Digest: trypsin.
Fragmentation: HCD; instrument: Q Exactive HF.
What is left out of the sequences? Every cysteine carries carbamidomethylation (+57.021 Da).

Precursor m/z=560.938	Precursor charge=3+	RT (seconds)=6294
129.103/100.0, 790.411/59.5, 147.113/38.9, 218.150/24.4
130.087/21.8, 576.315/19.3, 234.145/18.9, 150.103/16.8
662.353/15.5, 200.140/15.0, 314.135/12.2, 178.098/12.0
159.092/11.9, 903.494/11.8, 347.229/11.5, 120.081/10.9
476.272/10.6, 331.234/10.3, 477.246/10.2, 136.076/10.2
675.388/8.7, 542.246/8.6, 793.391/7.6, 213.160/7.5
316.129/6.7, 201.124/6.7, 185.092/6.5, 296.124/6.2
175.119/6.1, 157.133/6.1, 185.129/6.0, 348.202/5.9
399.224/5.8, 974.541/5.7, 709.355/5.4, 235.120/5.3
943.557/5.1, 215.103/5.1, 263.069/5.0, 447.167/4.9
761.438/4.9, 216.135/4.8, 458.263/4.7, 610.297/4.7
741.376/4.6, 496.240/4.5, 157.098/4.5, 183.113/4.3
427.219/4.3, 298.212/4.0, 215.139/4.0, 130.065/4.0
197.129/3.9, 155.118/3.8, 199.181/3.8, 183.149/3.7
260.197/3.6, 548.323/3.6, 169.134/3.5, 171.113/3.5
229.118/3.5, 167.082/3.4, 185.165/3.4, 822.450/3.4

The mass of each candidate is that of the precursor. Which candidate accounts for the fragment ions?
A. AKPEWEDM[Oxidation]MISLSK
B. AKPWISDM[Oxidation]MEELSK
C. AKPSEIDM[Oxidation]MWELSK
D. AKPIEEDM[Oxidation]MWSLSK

AKPSEIDM[Oxidation]MWELSK, choice C. How many b and y ions match? 4 for A, 5 for B, 8 for C and 4 for D.

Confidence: fairly confident, 95%
Marked peaks: 129.103 (y1-H2O); 130.087 (y1-NH3); 147.113 (y1); 159.092 (imm. W); 183.113 (b2-NH3); 200.140 (b2); 216.135 (y2-H2O); 234.145 (y2); 296.124 (PSE-H2O internal); 314.135 (PSE internal); 347.229 (y3); 427.219 (PSEI internal); 447.167 (MWE internal); 458.263 (y4-H2O); 476.272 (y4); 496.240 (b5-NH3); 542.246 (PSEID internal); 662.353 (y5); 741.376 (b7); 793.391 (y6)